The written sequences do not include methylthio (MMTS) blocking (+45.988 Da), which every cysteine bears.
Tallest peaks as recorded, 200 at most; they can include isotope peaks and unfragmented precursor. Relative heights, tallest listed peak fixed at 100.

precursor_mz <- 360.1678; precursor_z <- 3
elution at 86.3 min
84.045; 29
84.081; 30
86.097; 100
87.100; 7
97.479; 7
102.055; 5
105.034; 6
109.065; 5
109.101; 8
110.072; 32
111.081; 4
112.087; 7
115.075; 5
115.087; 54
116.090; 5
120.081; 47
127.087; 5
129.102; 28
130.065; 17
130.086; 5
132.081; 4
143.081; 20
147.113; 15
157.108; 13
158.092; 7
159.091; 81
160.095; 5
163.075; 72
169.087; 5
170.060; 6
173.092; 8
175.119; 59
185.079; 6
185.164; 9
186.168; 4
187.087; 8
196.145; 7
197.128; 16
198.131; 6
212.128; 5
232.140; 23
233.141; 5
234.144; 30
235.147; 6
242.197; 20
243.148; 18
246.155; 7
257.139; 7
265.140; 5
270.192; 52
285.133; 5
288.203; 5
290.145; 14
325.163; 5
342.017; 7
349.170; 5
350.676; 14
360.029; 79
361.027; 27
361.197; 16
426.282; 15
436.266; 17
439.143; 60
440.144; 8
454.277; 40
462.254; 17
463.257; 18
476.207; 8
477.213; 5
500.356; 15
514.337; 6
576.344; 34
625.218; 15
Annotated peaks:
- imm L/I, 86.097
- imm L/I isotope, 87.100
- imm R-NH3, 112.087
- b2-NH3++, 127.087
- y1-H2O, 157.108
- y1-NH3, 158.092
- imm W, 159.091
- imm W isotope, 160.095
- y1, 175.119
- a2, 242.197
- b2, 270.192
- y2, 290.145
- a4, 426.282
- b4-H2O, 436.266
- y3, 439.143
- y3 isotope, 440.144
- b4, 454.277
- y4, 625.218
First choice: RIPSWCDR
ID confidence: 0.99
Mods: only the fixed ones
Molecular formula: C45H71N15O12S2
Error: -3.0 ppm
Share of listed intensity explained: 38%
Source protein: Phosphatidylinositol 4,5-bisphosphate 5-phosphatase INP54 (INP54, Q08227)
Location: 275-282
Taxon: Saccharomyces cerevisiae
Neutral mass: 1077.482 Da
Order taken from the database: R1-I2, P3-S4

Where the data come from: The biological source of the sample is Saccharomyces cerevisiae. Experimental condition: material: whole cell lysate, affinity pulldown eluate; medium: YPD; time: mid-exponential phase. The protease here was trypsin. What were the spectra measured on? Q Exactive.